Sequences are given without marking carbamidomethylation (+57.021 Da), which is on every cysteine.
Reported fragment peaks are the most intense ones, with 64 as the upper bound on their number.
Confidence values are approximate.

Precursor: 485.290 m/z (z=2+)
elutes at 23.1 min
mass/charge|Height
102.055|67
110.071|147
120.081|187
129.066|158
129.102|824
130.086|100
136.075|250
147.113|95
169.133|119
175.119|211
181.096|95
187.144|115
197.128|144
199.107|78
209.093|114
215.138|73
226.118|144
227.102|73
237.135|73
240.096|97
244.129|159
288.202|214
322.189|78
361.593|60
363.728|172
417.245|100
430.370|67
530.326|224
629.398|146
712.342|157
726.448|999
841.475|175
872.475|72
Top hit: KDPVIEIR
Estimated confidence: 99%
Modified residues: none
Backbone bonds with an ion: 7 of 7
Order taken from the database: none
Identified fragments:
726.448	y6
530.326	y4
288.202	y2
175.119	y1
841.475	y7
363.728	y6 2+
244.129	b2
629.398	y5
197.128	int(PV)
226.118	b2-H2O
169.133	int(PV-CO)
417.245	y3
227.102	b2-NH3
102.055	imm E

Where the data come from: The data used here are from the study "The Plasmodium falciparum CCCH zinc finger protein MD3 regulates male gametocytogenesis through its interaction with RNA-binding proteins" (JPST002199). The study asks how the CCCH zinc finger protein MD3 controls male gametocyte development in Plasmodium falciparum. Proximity labelling (BioID) of MD3 in gametocytes, followed by mass spectrometry of the biotinylated proteins, was used to map its interaction network. BioID proximity labelling in gametocytes, streptavidin enrichment of biotinylated proteins, then LC-MS/MS proteomics. The digesting enzyme was trypsin. Ion dissociation was performed by HCD.